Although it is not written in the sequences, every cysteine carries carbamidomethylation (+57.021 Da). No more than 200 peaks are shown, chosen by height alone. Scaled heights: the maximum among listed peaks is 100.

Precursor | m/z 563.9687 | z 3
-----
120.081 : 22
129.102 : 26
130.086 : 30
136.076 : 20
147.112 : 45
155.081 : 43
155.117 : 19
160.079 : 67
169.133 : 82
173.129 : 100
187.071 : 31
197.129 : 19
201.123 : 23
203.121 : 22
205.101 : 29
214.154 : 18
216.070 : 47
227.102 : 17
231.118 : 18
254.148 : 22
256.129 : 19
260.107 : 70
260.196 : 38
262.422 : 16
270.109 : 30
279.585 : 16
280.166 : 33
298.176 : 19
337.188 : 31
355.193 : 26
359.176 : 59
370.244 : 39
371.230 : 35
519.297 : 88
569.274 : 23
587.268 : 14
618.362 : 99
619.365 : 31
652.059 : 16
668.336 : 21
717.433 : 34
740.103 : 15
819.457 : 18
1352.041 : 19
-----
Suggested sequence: MTGPVTVGETVVMQIK
Confidence: fairly confident
PTMs: none
Molecular formula: C73H128N18O23S2
Theoretical neutral mass: 1688.8841 Da
Precursor error: +0.1 ppm
Backbone bonds with an ion: 5 of 15
From protein: PTS system glucose-specific EIIA component (crr, B4EZR8)
Protein positions: 153-168
Observed mass: 1688.884 Da
Explained peaks:
129.102,y1-H2O
130.086,y1-NH3
147.112,y1
205.101,a2
254.148,int(GPV)
256.129,int(TGP)
260.196,y2
280.166,int(PVT-H2O)
298.176,int(PVT)
359.176,int(VMQ)
370.244,y3-H2O
371.230,y3-NH3
519.297,y4
569.274,b6-H2O
618.362,y5
619.365,y5 M+1
668.336,b7-H2O
717.433,y6

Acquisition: The study covers Candida albicans and Proteus mirabilis HI4320. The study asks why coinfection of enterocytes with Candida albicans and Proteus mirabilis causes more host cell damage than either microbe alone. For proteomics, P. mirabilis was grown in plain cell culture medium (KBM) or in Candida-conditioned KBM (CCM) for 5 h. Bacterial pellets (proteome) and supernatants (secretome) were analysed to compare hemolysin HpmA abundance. Sample details: strain: HI4320; medium: KBM cell culture medium; treatment: none (unconditioned medium); time: 5 h. Proteolysis: trypsin. Recorded on Q Exactive HF.